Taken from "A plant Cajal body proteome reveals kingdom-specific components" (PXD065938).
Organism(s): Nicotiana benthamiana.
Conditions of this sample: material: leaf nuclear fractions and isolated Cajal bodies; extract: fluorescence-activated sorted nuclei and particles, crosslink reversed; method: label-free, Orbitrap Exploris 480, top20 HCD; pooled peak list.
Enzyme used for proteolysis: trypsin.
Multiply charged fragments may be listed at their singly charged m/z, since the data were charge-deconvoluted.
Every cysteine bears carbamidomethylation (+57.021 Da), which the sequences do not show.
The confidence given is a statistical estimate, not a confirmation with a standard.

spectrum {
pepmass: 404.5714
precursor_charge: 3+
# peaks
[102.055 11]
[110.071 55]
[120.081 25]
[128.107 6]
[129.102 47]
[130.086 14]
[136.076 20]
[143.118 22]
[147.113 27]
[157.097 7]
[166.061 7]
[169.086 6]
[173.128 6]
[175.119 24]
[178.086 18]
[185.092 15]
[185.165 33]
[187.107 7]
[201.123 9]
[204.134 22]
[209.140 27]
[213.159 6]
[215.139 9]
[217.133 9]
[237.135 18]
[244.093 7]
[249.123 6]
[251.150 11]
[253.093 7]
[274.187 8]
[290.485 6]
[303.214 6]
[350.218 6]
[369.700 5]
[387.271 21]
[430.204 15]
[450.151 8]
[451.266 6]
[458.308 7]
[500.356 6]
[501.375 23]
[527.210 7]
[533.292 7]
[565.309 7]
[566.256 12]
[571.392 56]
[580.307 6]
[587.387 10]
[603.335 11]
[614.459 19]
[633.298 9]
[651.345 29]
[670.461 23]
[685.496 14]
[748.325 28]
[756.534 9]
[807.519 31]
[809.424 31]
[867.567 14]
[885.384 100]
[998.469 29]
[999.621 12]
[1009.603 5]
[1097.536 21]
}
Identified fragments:
mz,ion
129.102,y1-H2O+
130.086,y1-NH3+
147.113,y1+
185.092,a2+
501.375,y4+
527.210,b5+
614.459,y5+
685.496,y6+
756.534,y7+
867.567,y8-NH3+
999.621,y9+
Call: DPDQAAILK(+14.02)VK (confidence 40%)
Neutral mass: 1210.692 Da